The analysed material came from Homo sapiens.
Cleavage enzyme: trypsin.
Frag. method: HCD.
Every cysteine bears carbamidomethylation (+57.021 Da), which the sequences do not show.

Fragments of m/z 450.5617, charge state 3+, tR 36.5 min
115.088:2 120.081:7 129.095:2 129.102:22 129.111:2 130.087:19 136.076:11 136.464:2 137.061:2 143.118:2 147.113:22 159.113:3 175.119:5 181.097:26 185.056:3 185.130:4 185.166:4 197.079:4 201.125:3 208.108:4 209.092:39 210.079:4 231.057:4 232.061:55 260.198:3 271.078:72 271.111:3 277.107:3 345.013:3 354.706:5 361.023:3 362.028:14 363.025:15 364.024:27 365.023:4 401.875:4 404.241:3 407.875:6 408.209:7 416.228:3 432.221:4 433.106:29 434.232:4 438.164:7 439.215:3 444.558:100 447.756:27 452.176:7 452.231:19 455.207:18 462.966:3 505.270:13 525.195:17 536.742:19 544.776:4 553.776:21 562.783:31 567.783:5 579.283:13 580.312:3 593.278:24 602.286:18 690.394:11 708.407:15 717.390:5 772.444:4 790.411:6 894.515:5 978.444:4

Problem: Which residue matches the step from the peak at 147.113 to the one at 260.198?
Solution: That is a gap of 113.085, so it matches leucine or isoleucine (L/I) (residue mass 113.084).

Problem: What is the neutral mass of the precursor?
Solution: First m/z − 1.00728, then × 3: 1348.663 Da.

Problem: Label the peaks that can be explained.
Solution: 129.102 [y1-H2O], 130.087 [y1-NH3], 136.076 [Imm-Y], 147.113 [y1], 208.108 [b2-H2O], 209.092 [b2-NH3], 260.198 [y2], 354.706 [y5++], 404.241 [y6++], 407.875 [y10+++], 408.209 [y10+++ iso1], 438.164 [b4-H2O], 444.558 [precursor-H2O+++], 447.756 [y7++], 455.207 [b8-H2O++], 505.270 [y8++], 525.195 [b5-H2O], 536.742 [b9-H2O++], 553.776 [y9-H2O++], 562.783 [y9++], 593.278 [b10-H2O++], 602.286 [b10++], 690.394 [y5-H2O], 708.407 [y5]

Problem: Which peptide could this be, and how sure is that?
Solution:
  QPDDSVERYLK, probability 99%